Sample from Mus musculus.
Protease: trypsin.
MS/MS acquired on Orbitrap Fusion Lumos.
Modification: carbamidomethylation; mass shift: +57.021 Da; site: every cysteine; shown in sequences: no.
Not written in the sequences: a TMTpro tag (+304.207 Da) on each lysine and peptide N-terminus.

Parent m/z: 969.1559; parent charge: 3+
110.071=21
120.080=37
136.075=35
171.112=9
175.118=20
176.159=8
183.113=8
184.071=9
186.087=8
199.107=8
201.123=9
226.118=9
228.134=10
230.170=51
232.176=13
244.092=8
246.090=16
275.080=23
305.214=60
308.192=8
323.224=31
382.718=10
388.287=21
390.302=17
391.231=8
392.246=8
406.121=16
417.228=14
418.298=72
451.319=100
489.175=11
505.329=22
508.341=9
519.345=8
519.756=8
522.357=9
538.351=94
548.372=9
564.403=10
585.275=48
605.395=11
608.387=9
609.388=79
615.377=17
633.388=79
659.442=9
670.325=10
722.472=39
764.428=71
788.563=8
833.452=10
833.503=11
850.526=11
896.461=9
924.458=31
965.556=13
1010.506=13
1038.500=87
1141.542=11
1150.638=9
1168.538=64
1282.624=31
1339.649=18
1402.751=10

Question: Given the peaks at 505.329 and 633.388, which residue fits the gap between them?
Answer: The gap comes to 128.059. The residue that fits is glutamine (Q), residue mass 128.059.

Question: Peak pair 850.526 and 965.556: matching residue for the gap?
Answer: The interval measures 115.030 and matches aspartate (D), residue mass 115.027.

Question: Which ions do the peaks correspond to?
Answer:
ion	m/z
y1 +K	451.319
y2 +S	538.351
y3 +A	609.388
y4 +L	722.472
y5 +Q	850.526
y6 +D	965.556
y8 +NA	1150.638
b1 +I	418.298
b2 +S	505.329
b3 +Q	633.388
b4 +M	764.428
b5 +C	924.458
b6 +N	1038.500
b8 +ML	1282.624
b9 +G	1339.649
y5-NH3	833.503
b3-H2O	615.377
a1	390.302
a3	605.395
a5	896.461
a6	1010.506
LG internal	171.112
NA internal	186.087
GLG internal	228.134
DQ internal	244.092
NM internal	246.090
CN internal	275.080
MCN internal	406.121
tag ion	305.214

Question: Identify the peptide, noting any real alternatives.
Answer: ISQMCNMLGLGDMNADQLASK [high, 99%]

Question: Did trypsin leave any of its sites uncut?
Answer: None.